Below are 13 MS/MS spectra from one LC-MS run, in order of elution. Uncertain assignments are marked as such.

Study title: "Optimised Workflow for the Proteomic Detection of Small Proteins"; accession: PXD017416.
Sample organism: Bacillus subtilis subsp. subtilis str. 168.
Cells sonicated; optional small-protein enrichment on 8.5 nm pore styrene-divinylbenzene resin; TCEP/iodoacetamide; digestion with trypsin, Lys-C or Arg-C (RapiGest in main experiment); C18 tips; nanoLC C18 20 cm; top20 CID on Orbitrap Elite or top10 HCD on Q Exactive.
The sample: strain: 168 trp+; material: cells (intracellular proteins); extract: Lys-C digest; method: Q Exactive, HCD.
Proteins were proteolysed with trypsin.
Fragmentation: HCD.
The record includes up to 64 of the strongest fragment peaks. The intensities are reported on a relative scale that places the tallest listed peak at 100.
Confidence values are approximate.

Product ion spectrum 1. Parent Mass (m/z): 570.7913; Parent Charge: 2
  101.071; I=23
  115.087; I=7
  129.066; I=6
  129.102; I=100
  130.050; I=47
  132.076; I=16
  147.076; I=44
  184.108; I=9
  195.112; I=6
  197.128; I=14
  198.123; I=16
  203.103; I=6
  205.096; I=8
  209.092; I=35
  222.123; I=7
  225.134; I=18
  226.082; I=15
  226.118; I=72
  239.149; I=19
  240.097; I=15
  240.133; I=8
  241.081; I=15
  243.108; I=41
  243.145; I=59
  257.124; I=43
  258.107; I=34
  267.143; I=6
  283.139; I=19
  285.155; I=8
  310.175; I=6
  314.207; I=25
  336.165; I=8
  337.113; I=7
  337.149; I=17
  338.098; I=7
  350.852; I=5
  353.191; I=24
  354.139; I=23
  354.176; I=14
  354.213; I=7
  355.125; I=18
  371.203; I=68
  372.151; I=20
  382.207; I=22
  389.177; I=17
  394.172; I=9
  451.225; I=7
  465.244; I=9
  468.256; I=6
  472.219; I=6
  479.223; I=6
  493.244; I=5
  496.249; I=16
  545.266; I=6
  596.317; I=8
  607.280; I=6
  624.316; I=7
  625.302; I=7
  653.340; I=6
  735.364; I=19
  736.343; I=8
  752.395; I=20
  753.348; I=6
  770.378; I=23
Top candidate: NKQPQGVNQQ (almost certain, 99%)
PTMs: none
Molecular formula: C46H77N17O17
Backbone bonds with an ion: 7 of 9
Protein match: Translation initiation factor IF-2 (infB, P17889)
Protein's organism: Bacillus subtilis
Ions assigned: 101.071 is imm(Q), 129.066 is y1-H2O, 130.050 is y1-NH3, 147.076 is y1, 225.134 is b2-H2O, 226.118 is b2-NH3, 243.108 is internal-NQ, 243.145 is b2, 257.124 is y2-H2O, 258.107 is y2-NH3, 283.139 is internal-PQG, 285.155 is internal-QGV, 353.191 is b3-H2O, 354.176 is b3-NH3, 354.213 is internal-KQP, 371.203 is b3, 372.151 is y3-NH3, 382.207 is internal-PQGV, 389.177 is y3, 451.225 is b4-NH3, 468.256 is b4, 496.249 is internal-PQGVN, 545.266 is y5, 596.317 is b5, 653.340 is b6, 752.395 is b7, 753.348 is y7-NH3, 770.378 is y7

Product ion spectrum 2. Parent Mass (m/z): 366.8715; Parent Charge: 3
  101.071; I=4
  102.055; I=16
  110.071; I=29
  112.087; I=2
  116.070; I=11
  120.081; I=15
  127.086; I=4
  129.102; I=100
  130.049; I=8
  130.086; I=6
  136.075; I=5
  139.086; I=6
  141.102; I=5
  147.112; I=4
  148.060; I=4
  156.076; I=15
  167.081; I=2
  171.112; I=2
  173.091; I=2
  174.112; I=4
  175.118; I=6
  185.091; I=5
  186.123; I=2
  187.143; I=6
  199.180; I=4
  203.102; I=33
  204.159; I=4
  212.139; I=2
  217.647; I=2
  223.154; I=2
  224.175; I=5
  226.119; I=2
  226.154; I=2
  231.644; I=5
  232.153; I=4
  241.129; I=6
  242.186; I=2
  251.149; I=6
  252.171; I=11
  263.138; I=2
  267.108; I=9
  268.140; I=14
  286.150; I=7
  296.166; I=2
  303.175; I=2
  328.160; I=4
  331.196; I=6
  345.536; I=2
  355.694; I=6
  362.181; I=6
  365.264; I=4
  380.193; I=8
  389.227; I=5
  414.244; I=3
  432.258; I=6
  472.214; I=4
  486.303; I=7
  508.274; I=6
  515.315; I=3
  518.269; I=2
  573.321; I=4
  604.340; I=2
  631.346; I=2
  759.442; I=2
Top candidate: M[Oxidation]KLHELKPS (almost certain, 98%)
PTMs: oxidation on M1
Molecular formula: C48H83N13O14S
Backbone bonds with an ion: 5 of 8
Protein match: Large ribosomal subunit protein uL15 (rplO, P19946)
Protein's organism: Bacillus subtilis
Ions assigned: 102.055 is imm(E), 110.071 is imm(H), 185.091 is y2-H2O, 203.102 is y2, 212.139 is b2-CH4SO, 328.160 is b5++, 331.196 is y3, 345.536 is p-CH4SO+++, 355.694 is y6++, 362.181 is internal-LHE-H2O, 380.193 is internal-LHE, 573.321 is y5

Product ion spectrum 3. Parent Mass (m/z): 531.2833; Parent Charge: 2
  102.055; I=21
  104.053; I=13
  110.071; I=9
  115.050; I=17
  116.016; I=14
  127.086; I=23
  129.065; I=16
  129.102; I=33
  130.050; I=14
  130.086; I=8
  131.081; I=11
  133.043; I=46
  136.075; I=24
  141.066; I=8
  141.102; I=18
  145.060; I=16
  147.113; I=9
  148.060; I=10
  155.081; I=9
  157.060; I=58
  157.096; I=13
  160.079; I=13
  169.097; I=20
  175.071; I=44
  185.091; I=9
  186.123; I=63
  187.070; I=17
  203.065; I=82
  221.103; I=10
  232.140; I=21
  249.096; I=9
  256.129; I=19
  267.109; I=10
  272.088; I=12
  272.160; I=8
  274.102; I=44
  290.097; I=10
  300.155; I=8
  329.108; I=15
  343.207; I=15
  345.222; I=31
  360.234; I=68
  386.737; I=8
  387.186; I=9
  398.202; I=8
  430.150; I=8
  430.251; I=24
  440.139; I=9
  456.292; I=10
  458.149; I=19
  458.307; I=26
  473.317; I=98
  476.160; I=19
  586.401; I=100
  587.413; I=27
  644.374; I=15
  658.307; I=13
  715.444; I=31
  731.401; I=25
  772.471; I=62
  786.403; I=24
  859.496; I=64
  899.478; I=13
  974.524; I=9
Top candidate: SDSGEIIGRK (almost certain, 99%)
PTMs: none
Molecular formula: C43H76N14O17
Backbone bonds with an ion: 8 of 9
Protein match: Uncharacterized protein YwgA (ywgA, P71046)
Protein's organism: Bacillus subtilis
Ions assigned: 102.055 is imm(E), 129.102 is y1-H2O, 130.086 is y1-NH3, 145.060 is internal-SG, 147.113 is y1, 175.071 is a2, 187.070 is internal-GE, 203.065 is b2, 272.088 is b3-H2O, 274.102 is internal-SGE, 290.097 is b3, 300.155 is internal-GEI, 329.108 is b4-H2O, 343.207 is y3-NH3, 360.234 is y3, 386.737 is y7++, 387.186 is internal-SGEI, 430.251 is y8++, 456.292 is y4-NH3, 458.149 is b5-H2O, 473.317 is y4, 476.160 is b5, 586.401 is y5, 715.444 is y6, 772.471 is y7, 859.496 is y8, 974.524 is y9

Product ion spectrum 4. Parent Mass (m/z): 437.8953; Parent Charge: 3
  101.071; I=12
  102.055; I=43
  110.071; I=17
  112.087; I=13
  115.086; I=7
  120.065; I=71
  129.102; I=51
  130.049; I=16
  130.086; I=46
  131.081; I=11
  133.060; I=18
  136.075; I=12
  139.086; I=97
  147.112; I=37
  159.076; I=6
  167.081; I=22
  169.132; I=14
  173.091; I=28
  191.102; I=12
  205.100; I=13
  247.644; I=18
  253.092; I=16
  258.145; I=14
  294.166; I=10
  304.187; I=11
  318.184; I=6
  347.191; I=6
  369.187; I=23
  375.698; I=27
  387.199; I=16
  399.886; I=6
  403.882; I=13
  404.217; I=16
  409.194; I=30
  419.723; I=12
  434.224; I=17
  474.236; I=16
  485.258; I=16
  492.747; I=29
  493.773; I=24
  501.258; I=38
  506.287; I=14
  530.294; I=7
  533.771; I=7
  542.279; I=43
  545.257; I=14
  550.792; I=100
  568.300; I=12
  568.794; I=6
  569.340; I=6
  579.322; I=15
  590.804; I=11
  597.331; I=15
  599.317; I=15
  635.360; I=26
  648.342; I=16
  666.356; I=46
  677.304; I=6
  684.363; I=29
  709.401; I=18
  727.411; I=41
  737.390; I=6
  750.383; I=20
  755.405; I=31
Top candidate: DHRILDQSAEK (almost certain, 99%)
PTMs: none
Molecular formula: C54H90N18O20
Backbone bonds with an ion: 7 of 10
Protein match: Small ribosomal subunit protein uS10 (rpsJ, P21471)
Protein's organism: Bacillus subtilis
Ions assigned: 101.071 is imm(Q), 102.055 is imm(E), 110.071 is imm(H), 112.087 is imm(R-NH3), 129.102 is y1-H2O, 130.086 is y1-NH3, 147.112 is y1, 205.100 is b3++, 253.092 is b2, 258.145 is y2-H2O, 318.184 is b5++, 347.191 is y3, 375.698 is b6++, 409.194 is b3, 434.224 is y4, 474.236 is b8-H2O++, 530.294 is y9++, 545.257 is y5-NH3, 635.360 is b5, 677.304 is y6, 750.383 is b6

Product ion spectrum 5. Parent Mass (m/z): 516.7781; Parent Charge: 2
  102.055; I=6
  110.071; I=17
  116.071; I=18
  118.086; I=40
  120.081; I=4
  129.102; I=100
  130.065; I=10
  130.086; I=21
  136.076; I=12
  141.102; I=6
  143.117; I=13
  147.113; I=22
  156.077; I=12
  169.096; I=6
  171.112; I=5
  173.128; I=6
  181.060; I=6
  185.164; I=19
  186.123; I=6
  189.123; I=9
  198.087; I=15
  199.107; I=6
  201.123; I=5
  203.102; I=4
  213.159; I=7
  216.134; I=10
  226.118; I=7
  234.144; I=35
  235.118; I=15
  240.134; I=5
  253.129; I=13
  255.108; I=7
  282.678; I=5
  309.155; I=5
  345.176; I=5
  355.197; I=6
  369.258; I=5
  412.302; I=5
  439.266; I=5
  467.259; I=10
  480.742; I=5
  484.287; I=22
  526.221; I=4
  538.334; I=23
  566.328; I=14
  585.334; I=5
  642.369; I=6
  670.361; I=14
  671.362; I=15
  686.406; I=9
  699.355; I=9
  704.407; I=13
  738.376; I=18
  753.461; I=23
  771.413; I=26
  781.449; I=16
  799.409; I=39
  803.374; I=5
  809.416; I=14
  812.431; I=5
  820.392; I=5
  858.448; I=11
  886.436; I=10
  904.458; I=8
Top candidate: VIRDWESK (almost certain, 99%)
PTMs: none
Molecular formula: C46H73N13O14
Backbone bonds with an ion: 6 of 7
Protein match: Small ribosomal subunit protein uS3 (rpsC, P21465)
Protein's organism: Bacillus subtilis
Ions assigned: 102.055 is imm(E), 129.102 is y1-H2O, 130.086 is y1-NH3, 147.113 is y1, 185.164 is a2, 213.159 is b2, 216.134 is y2-H2O, 234.144 is y2, 345.176 is y3-H2O, 369.258 is b3, 467.259 is b4-NH3, 484.287 is b4, 642.369 is a5, 670.361 is b5, 771.413 is a6, 799.409 is b6, 803.374 is y6-NH3, 820.392 is y6, 858.448 is a7, 886.436 is b7

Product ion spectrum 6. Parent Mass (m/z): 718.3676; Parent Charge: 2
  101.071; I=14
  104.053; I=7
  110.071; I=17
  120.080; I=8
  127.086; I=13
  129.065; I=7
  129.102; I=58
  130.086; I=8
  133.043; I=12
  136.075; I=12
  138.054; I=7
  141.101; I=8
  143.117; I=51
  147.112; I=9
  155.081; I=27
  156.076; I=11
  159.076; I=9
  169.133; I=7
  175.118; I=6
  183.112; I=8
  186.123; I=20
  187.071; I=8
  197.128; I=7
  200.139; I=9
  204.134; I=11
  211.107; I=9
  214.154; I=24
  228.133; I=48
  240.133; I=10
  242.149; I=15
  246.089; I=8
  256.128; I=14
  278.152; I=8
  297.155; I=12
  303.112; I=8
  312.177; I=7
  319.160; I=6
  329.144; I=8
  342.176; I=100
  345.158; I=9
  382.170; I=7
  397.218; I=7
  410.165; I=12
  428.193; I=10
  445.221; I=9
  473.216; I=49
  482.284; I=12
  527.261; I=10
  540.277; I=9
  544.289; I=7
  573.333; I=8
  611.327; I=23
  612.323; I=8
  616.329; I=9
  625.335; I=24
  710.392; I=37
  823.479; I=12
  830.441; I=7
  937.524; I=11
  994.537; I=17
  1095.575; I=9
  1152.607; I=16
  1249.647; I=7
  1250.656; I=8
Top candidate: GEPGTGNIVEAVRH (almost certain, 99%)
PTMs: none
Molecular formula: C60H98N20O21
Backbone bonds with an ion: 11 of 13
Protein match: Pyridoxal 5'-phosphate synthase subunit PdxS (pdxS, P37527)
Protein's organism: Bacillus subtilis
Ions assigned: 110.071 is imm(H), 156.076 is y1, 159.076 is a2, 187.071 is b2, 256.128 is a3, 312.177 is y2, 482.284 is y4, 540.277 is internal-PGTGNI, 611.327 is y5, 616.329 is y12-H2O++, 625.335 is y12++, 710.392 is y6, 823.479 is y7, 937.524 is y8, 994.537 is y9, 1095.575 is y10, 1152.607 is y11, 1249.647 is y12, 1250.656 is y12 13C

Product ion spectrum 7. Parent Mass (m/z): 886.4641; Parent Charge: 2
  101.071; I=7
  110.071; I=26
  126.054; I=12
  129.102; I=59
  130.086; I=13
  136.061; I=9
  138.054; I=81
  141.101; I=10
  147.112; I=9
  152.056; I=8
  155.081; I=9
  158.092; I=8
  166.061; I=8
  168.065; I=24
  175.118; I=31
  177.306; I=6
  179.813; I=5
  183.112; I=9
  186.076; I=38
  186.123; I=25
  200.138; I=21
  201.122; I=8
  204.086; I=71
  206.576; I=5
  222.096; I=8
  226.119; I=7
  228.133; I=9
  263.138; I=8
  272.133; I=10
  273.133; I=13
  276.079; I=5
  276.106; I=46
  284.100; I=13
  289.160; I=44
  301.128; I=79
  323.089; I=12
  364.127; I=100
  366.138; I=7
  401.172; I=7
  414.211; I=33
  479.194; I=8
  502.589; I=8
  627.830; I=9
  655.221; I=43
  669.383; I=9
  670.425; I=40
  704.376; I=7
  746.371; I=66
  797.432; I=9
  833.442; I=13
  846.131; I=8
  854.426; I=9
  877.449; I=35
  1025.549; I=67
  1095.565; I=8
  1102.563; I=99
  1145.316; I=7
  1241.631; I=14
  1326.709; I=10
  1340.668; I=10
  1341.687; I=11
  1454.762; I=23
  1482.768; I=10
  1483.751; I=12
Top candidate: YHIVRGALDTAGVENR with an M+1 precursor (almost certain, 99%)
PTMs: none
Molecular formula: C76H123N25O24
Backbone bonds with an ion: 8 of 15
Protein match: Small ribosomal subunit protein uS12 (rpsL, P21472)
Protein's organism: Bacillus subtilis
Ions assigned: 110.071 is imm(H), 158.092 is y1-NH3, 175.118 is y1, 228.133 is internal-AGV, 272.133 is y2-NH3, 273.133 is a2, 289.160 is y2, 301.128 is b2, 401.172 is y3-NH3, 414.211 is b3, 627.830 is b12++, 669.383 is b5, 746.371 is y7, 797.432 is b7, 877.449 is p-NH3++, 1025.549 is b9, 1241.631 is y12-NH3, 1454.762 is a14, 1482.768 is b14

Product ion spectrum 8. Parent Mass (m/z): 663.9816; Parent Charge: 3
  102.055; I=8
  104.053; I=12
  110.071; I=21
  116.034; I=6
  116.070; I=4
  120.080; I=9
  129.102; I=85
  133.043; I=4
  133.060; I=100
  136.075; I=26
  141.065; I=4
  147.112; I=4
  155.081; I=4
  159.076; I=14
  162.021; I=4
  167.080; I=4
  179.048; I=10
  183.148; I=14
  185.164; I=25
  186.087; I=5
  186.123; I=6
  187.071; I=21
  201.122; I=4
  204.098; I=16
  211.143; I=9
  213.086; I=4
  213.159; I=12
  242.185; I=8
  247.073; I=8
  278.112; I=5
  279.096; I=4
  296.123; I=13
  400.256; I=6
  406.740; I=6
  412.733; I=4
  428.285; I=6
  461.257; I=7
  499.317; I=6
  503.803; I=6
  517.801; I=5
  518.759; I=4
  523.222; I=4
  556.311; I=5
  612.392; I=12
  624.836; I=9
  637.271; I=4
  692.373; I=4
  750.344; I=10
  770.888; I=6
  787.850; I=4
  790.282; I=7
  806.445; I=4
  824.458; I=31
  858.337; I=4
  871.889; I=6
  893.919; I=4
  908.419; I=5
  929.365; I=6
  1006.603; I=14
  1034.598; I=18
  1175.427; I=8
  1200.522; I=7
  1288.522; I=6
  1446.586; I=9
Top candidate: VLKSAIANAEHNYEMDAN (highly likely, 90%)
PTMs: none
Molecular formula: C84H132N24O30S
Backbone bonds with an ion: 7 of 17
Protein match: Large ribosomal subunit protein uL22 (rplV, P42060)
Protein's organism: Bacillus subtilis
Ions assigned: 102.055 is imm(E), 104.053 is imm(M), 110.071 is imm(H), 116.034 is y1-NH3, 133.060 is y1, 136.075 is imm(Y), 185.164 is a2, 186.087 is y2-H2O, 187.071 is y2-NH3, 204.098 is y2, 213.159 is b2, 400.256 is internal-LKSA, 428.285 is b4, 499.317 is b5, 624.836 is b12++, 770.888 is b14++, 893.919 is b16++, 1175.427 is y10-H2O

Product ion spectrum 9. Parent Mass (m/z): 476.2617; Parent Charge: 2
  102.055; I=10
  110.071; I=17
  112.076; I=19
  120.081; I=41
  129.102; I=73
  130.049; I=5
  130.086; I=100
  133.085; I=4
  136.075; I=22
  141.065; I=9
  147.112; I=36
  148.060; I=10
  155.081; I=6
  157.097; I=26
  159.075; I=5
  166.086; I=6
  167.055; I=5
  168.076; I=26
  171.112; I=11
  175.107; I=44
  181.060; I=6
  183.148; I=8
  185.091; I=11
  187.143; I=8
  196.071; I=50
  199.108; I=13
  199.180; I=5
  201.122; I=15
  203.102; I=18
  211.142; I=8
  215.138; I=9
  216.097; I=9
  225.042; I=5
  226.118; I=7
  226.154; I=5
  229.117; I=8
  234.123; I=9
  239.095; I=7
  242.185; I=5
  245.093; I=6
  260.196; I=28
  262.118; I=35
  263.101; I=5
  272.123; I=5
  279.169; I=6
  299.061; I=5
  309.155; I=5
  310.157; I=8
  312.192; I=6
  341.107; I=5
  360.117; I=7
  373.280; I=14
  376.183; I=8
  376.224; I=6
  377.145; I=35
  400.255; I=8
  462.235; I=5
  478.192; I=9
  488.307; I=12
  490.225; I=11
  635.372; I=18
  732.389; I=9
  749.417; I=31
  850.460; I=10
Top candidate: TTNFDILK (almost certain, 99%)
PTMs: none
Molecular formula: C43H70N10O14
Backbone bonds with an ion: 7 of 7
Protein match: Cell cycle protein GpsB (gpsB, P0CI74)
Protein's organism: Bacillus subtilis
Ions assigned: 120.081 is imm(F), 129.102 is y1-H2O, 130.086 is y1-NH3, 147.112 is y1, 175.107 is a2, 185.091 is b2-H2O, 203.102 is b2, 242.185 is y2-H2O, 260.196 is y2, 373.280 is y3, 376.183 is internal-FDI, 377.145 is internal-NFD, 478.192 is internal-TNFD, 488.307 is y4, 490.225 is internal-NFDI, 635.372 is y5, 732.389 is y6-NH3, 749.417 is y6, 850.460 is y7

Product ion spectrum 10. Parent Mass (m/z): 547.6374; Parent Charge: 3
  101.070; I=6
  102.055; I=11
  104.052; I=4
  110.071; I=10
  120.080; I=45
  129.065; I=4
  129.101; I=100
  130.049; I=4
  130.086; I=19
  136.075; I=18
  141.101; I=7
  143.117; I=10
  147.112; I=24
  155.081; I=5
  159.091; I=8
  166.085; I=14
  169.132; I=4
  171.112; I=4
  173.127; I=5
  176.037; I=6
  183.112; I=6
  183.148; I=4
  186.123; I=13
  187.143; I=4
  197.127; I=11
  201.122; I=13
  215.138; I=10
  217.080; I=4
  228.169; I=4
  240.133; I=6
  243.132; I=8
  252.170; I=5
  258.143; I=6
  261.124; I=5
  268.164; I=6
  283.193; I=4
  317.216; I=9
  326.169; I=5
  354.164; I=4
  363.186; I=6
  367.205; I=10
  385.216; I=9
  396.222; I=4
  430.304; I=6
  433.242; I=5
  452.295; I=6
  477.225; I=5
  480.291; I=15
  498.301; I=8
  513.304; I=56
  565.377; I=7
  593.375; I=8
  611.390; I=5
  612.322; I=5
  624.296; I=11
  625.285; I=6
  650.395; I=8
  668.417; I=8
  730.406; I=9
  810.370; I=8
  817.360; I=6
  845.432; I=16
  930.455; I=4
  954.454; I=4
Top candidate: EVRLIGQN[Deamidated]GDQLGIK (highly likely, 90%)
PTMs: deamidation on N8
Molecular formula: C70H121N21O24
Backbone bonds with an ion: 8 of 14
Protein match: Translation initiation factor IF-3 (infC, P55872)
Protein's organism: Bacillus subtilis
Ions assigned: 101.070 is imm(Q), 102.055 is a1, 129.101 is y1-H2O, 130.086 is y1-NH3, 147.112 is y1, 201.122 is a2, 317.216 is y3, 367.205 is b3-H2O, 385.216 is b3, 430.304 is y4, 480.291 is b4-H2O, 498.301 is b4, 593.375 is b5-H2O, 611.390 is b5, 650.395 is b6-H2O, 730.406 is y7, 845.432 is y8

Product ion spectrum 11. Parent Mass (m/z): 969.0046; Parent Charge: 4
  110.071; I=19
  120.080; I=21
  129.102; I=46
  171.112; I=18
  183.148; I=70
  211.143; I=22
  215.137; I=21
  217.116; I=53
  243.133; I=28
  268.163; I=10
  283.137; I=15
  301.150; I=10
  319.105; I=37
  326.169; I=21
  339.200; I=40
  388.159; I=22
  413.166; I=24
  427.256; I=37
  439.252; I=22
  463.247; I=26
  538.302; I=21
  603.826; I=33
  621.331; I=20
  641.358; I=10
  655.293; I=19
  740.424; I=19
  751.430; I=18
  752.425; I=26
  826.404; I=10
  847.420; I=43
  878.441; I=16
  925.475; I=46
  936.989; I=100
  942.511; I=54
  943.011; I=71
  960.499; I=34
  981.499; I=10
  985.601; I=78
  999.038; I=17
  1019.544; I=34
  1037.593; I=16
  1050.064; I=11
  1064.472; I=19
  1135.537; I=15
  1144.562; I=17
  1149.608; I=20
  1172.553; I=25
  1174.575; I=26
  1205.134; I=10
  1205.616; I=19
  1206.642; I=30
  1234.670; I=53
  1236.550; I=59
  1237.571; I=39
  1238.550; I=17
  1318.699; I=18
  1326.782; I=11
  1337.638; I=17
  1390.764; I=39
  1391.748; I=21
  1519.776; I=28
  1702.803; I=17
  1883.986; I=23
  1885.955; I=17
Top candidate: AINRM[Oxidation]GFEEATPIQAQ[Deamidated]TIPLGLSNKDVIGQAQTGTGK with an M+1 precursor (about even, 45%); AINRM[Oxidation]GFEEATPIQAQTIPLGLSN[Deamidated]KDVIGQAQTGTGK with an M+1 precursor (less likely, 25%); AINRM[Oxidation]GFEEATPIQAQTIPLGLSNKDVIGQAQTGTGK with an M+2 precursor (less likely, 10%); AINRM[Oxidation]GFEEATPIQ[Deamidated]AQTIPLGLSNKDVIGQAQTGTGK with an M+1 precursor (less likely, 5%)
Protein match: DEAD-box ATP-dependent RNA helicase CshA (cshA, P96614)
Protein's organism: Bacillus subtilis
Ions assigned under the best match: 120.080 is imm(F), 129.102 is y1-H2O, 463.247 is y5, 538.302 is b5-CH4SO, 847.420 is y9, 942.511 is y19++, 943.011 is y19++ 13C, 960.499 is y10, 999.038 is y20++, 1064.472 is b9, 1149.608 is y23++, 1172.553 is b11-CH4SO, 1174.575 is y12, 1205.134 is y24-NH3++, 1236.550 is b11, 1318.699 is y26++, 1883.986 is y19

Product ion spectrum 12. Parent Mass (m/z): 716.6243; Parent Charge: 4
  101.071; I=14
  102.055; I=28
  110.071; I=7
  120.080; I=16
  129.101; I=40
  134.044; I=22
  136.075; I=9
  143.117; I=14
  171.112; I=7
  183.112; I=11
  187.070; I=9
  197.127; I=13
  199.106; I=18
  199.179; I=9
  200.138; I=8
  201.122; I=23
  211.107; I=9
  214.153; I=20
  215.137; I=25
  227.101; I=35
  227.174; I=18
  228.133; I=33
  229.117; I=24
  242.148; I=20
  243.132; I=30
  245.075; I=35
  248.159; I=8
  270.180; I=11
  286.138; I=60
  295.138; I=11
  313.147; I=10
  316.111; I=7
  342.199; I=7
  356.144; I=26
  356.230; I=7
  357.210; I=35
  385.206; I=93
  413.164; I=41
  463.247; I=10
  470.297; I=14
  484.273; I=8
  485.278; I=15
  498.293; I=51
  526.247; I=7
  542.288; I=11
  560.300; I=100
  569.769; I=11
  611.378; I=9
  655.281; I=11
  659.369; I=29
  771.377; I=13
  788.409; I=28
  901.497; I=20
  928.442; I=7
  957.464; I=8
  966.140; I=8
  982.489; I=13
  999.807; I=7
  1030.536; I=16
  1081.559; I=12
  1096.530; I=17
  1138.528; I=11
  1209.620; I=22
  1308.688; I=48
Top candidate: LNVGYSHPVEIVPEEGIEIEVPSQTK (highly likely, 90%)
PTMs: none
Molecular formula: C128H203N31O43
Backbone bonds with an ion: 12 of 25
Protein match: Large ribosomal subunit protein uL6 (rplF, P46898)
Protein's organism: Bacillus subtilis
Ions assigned: 101.071 is imm(Q), 102.055 is imm(E), 110.071 is imm(H), 129.101 is y1-H2O, 136.075 is imm(Y), 200.138 is a2, 211.107 is b2-NH3, 228.133 is b2, 248.159 is y2, 295.138 is internal-PSQ-H2O, 313.147 is internal-PSQ, 316.111 is internal-EEG, 342.199 is internal-VEI, 356.144 is internal-PEE, 413.164 is internal-PEEG, 463.247 is y4, 526.247 is internal-PEEGI, 542.288 is y5-H2O, 560.300 is y5, 659.369 is y6, 771.377 is b7, 788.409 is y7, 901.497 is y8, 1030.536 is y9, 1096.530 is b10, 1209.620 is b11, 1308.688 is b12

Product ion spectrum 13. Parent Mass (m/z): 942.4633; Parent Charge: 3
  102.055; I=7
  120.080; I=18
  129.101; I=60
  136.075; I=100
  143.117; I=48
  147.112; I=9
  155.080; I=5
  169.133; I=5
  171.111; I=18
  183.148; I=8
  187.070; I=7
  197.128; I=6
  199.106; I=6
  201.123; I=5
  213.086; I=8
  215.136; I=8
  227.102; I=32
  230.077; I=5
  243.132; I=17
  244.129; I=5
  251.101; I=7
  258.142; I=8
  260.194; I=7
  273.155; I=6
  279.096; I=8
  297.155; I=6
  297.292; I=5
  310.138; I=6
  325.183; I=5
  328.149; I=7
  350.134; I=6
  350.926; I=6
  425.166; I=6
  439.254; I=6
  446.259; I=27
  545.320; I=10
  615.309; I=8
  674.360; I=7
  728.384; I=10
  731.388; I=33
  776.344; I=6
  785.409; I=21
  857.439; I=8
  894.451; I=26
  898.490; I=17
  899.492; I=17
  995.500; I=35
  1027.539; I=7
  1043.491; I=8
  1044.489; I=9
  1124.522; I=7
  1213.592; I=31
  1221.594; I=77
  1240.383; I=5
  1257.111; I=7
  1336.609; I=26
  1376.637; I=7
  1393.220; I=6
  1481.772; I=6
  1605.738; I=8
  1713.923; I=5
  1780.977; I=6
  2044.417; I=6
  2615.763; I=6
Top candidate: GISGKDGGLLEADYLDPETYGEVGEIK (almost certain, 99%)
PTMs: none
Molecular formula: C124H193N29O46
Backbone bonds with an ion: 19 of 26
Protein match: Acetylglutamate kinase (argB, P68729)
Protein's organism: Bacillus subtilis
Ions assigned: 102.055 is imm(E), 129.101 is y1-H2O, 136.075 is imm(Y), 143.117 is a2, 147.112 is y1, 171.111 is b2, 187.070 is internal-AD, 199.106 is internal-PE-CO, 201.123 is internal-IS, 213.086 is internal-DP, 215.136 is internal-LE-CO, 227.102 is internal-PE, 230.077 is internal-DGG, 243.132 is internal-LE, 244.129 is internal-KD, 251.101 is internal-DY-CO, 258.142 is b3, 260.194 is y2, 273.155 is internal-SGK, 279.096 is internal-DY, 297.155 is b4-H2O, 328.149 is b8-NH3++, 350.134 is internal-ADY, 446.259 is y4, 545.320 is y5, 615.309 is b7, 674.360 is y6, 731.388 is y7, 785.409 is b9, 894.451 is y8, 898.490 is b10, 899.492 is b10 13C, 995.500 is y9, 1027.539 is b11, 1124.522 is y10, 1213.592 is b13, 1221.594 is y11, 1336.609 is y12, 1376.637 is b14